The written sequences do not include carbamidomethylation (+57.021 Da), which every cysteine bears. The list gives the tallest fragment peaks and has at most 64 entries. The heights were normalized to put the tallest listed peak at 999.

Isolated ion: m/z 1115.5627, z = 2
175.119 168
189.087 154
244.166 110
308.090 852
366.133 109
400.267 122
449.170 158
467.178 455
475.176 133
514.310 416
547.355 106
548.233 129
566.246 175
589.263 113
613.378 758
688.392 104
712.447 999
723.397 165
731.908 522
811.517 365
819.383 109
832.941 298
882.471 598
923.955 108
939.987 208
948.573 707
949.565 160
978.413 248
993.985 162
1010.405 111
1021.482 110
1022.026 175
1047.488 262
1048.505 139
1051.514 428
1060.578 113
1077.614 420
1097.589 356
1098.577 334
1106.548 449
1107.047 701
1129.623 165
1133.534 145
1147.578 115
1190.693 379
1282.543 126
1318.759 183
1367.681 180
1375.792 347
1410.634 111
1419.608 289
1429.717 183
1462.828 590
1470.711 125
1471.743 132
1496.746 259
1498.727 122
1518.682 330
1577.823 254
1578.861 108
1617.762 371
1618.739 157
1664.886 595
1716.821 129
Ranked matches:
1. TSYDVSDSGQLEHVVVNRPK: 99%
Chemical formula: C95H152N28O34
Calculated mass: 2229.1026 Da
Precursor mass error: +3.7 ppm
Explained intensity: 67%
Backbone bonds with an ion: 17 of 19
From protein: ATP-dependent 6-phosphofructokinase (pfkpa, A0AB32TIC1)
Location: 811-830
Precursor neutral mass: 2229.111 Da
Fragment annotation: 189.087 = b2+ | 244.166 = y2+ | 400.267 = y3+ | 449.170 = b4-H2O+ | 467.178 = b4+ | 514.310 = y4+ | 548.233 = b5-H2O+ | 566.246 = b5+ | 613.378 = y5+ | 688.392 = y12++ | 712.447 = y6+ | 723.397 = y13-NH3++ | 731.908 = y13++ | 811.517 = y7+ | 832.941 = y15++ | 882.471 = y16++ | 939.987 = y17++ | 948.573 = y8+ | 993.985 = b18++ | 1060.578 = y9-NH3+ | 1077.614 = y9+ | 1106.548 = precursor-H2O++ | 1107.047 = precursor-NH3++ | 1190.693 = y10+ | 1282.543 = b12+ | 1318.759 = y11+ | 1375.792 = y12+ | 1419.608 = b13+ | 1462.828 = y13+ | 1518.682 = b14+ | 1577.823 = y14+ | 1617.762 = b15+ | 1664.886 = y15+ | 1716.821 = b16+

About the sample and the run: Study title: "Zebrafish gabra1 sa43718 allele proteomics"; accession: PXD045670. The sample was prepared from Danio rerio. Sample conditions: material: whole brain homogenate. Cleavage enzyme: trypsin. Acquired on Q Exactive.